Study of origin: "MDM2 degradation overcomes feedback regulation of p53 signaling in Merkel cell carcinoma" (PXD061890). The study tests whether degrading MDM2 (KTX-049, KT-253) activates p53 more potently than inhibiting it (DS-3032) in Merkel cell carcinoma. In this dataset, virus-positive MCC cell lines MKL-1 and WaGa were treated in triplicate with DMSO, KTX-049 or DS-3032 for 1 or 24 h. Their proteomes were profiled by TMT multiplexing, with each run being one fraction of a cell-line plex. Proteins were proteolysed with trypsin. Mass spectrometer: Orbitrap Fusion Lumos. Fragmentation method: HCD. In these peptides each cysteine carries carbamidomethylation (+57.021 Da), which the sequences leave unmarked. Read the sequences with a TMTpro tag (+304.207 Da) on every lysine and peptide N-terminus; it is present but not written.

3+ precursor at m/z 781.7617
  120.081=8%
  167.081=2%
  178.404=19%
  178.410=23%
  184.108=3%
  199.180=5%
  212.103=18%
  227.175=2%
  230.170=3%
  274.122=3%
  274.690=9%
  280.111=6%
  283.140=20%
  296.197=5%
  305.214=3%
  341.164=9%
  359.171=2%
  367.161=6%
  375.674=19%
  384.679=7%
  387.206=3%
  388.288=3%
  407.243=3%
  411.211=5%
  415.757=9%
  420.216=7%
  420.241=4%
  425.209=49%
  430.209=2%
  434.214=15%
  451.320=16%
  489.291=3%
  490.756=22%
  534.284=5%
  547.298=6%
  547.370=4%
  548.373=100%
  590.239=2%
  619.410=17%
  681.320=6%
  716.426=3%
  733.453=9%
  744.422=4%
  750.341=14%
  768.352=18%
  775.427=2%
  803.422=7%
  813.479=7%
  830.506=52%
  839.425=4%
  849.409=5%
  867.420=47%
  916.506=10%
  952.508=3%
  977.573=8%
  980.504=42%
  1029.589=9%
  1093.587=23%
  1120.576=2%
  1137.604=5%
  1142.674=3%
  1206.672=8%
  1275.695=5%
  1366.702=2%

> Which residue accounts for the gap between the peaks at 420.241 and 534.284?
A difference of 114.043 is observed; it matches asparagine (N), residue mass 114.043.

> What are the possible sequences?
- DNM[Oxidation]SVILICFPNAPK, probability 0.99

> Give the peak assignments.
Imm-F (120.081) | int(PN-28) (184.108) | int(IL-28) (199.180) | int(PN) (212.103) | int(IL) (227.175) | int(IC) (274.122) | y(2)^2 (274.690) | int(PNA) (283.140) | cleaved tag (305.214) | int(FPN) (359.171) | int(LIC) (387.206) | y(5)-17^2 (407.243) | y(5)^2 (415.757) | b(1) (420.241) | int(FPNA) (430.209) | y(1) (451.320) | y(6)^2 (489.291) | b(2) (534.284) | y(2) (548.373) | y(3) (619.410) | b(3) (681.320) | y(4)-17 (716.426) | y(4) (733.453) | b(4)-18 (750.341) | b(4) (768.352) | b(5)-64 (803.422) | y(5)-17 (813.479) | y(5) (830.506) | a(5) (839.425) | b(5)-18 (849.409) | b(5) (867.420) | b(6)-64 (916.506) | a(6) (952.508) | y(6) (977.573) | b(6) (980.504) | b(7)-64 (1029.589) | b(7) (1093.587) | y(7)-17 (1120.576) | y(7) (1137.604) | b(8)-64 (1142.674) | b(8) (1206.672) | b(9) (1366.702)

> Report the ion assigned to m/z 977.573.
The peak at m/z 977.573 is y(6): the last 6 residues (FPNAPK), charge 1+.

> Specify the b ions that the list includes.
b1, b2, b3, b4, b5, b6, b7, b8 and b9.

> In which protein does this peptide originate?
Protein phosphatase 1A (PPM1A, P35813), residues 282 to 296.